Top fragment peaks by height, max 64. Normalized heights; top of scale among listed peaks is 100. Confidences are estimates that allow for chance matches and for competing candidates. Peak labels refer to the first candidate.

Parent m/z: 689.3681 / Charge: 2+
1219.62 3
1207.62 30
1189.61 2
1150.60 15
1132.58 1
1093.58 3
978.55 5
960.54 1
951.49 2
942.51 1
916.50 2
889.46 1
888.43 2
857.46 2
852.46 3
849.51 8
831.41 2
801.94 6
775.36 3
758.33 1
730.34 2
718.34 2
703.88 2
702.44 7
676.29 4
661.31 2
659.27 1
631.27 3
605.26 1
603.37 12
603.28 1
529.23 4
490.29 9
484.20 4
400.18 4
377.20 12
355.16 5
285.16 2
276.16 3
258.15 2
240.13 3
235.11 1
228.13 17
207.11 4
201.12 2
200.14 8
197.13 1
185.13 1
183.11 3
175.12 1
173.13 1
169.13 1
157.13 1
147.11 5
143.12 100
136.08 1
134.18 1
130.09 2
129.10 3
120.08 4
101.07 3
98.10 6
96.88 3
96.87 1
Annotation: 143.12 -> a1 | 1207.62 -> y11 | 228.13 -> b2 | 1150.60 -> y10 | 377.20 -> y3 | 603.37 -> y5 | 490.29 -> y4 | 849.51 -> y7 | 200.14 -> a2 | 702.44 -> y6 | 978.55 -> y8 | 147.11 -> y1 | 120.08 -> Imm-F | 400.18 -> b4 | 529.23 -> b5 | 676.29 -> b6 | 1093.58 -> y9 | 775.36 -> b7 | 129.10 -> y1-H2O | 276.16 -> y2 | 285.16 -> b3 | 1189.61 -> y11-H2O | 258.15 -> y2-H2O | 130.09 -> y1-NH3 | 960.54 -> y8-H2O
Best hit: [Carbamidomethyl]-LGGDEFVLLTEK
P(correct): 65%

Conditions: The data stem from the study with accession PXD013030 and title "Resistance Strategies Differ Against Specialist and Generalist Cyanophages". Experimental condition: organism: Synechococcus; treatment: cyanophage infection. Proteolytic enzyme: trypsin. Mass spectrometer: Q Exactive. Fragmentation method: HCD.